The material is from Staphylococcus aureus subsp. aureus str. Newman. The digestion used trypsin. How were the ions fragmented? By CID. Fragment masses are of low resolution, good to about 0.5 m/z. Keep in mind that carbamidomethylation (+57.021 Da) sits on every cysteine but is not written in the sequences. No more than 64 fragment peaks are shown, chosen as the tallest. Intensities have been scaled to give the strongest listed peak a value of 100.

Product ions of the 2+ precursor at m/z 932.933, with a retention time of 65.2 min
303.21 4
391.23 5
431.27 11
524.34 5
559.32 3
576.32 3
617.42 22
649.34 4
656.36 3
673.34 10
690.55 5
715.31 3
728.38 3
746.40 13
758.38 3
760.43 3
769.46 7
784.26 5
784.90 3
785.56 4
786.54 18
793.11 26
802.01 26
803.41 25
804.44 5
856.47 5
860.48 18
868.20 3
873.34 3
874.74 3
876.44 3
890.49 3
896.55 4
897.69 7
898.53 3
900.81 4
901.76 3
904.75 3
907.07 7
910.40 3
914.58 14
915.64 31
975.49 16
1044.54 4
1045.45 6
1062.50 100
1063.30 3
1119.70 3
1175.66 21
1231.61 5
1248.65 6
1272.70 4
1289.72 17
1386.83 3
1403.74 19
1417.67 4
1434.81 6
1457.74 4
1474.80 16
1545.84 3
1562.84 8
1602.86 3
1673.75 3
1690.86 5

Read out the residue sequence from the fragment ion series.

A neutral mass of 1863.851 Da follows from the precursor at m/z 932.933 with charge 2+.

Starting from water plus a proton (19.018), the y series reads from the C-terminus:
y2 303.21: +284.19 = a gap, perhaps F + H, or H + M(+15.99), or K/Q + R
y3 431.27: +128.06 = K/Q
y4 617.42: +186.15 = W
y5 746.40: +128.98 = E
y6 860.48: +114.08 = N
y7 975.49: +115.01 = D
y8 1062.50: +87.01 = S
y9 1175.66: +113.16 = L/I
y10 1289.72: +114.06 = N
y11 1403.74: +114.02 = N
y12 1474.80: +71.06 = A
y13 1602.86: +128.06 = K/Q
Step from the final y ion to the whole peptide (MH+): 262.00 = a gap, perhaps D + F, or D + M(+15.99), or M + M, or V + Y

b series | from N-terminus | start H+ (1.007):
b? 391.23: +390.22 = a gap of unknown composition
b? 576.32: +185.09 = a gap, perhaps A + N, or G + K/Q
b? 690.55: +114.23 = N
b? 803.41: +112.86 = L/I
b? 890.49: +87.08 = S
b? 1119.70: +229.21 = a gap, perhaps D + N, or K/Q + T
b? 1248.65: +128.95 = E
b? 1434.81: +186.16 = W
b? 1562.84: +128.03 = K/Q
b? 1690.86: +128.02 = K/Q
What is left from the last b ion to MH+ less water: 155.99 = R

From these steps alone: <gap 262.00>(K/Q)ANNLSDNEW(K/Q)(K/Q)R. Leu and Ile weigh the same, so both are written L.

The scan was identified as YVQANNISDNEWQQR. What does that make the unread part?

262.00 = YV (calculated 262.132)
Whole peptide: calculated 1863.850 Da, measured 1863.851.

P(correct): 0.99
Peak assignments: 1062.50 is y_8, 793.11 is y_13-H2O^2+, 802.01 is y_13^2+, 803.41 is b_7, 617.42 is y_4, 1175.66 is y_9, 1403.74 is y_11, 860.48 is y_6, 786.54 is b_7-NH3, 1289.72 is y_10, 1474.80 is y_12, 975.49 is y_7, 746.40 is y_5, 431.27 is y_3, 673.34 is b_6-NH3, 1562.84 is b_13, 1434.81 is b_12, 1248.65 is b_11, 1045.45 is y_8-NH3, 1231.61 is b_11-NH3, 804.44 is b_7 isotope, 391.23 is b_3, 690.55 is b_6, 1690.86 is b_14, 1417.67 is b_12-NH3, 1044.54 is y_8-H2O, 303.21 is y_2, 1457.74 is y_12-NH3, 785.56 is b_7-H2O, 1272.70 is y_10-NH3, 890.49 is b_8, 1119.70 is b_10, 1673.75 is b_14-NH3, 1602.86 is y_13, 576.32 is b_5, 1545.84 is b_13-NH3, 559.32 is b_5-NH3, 728.38 is y_5-H2O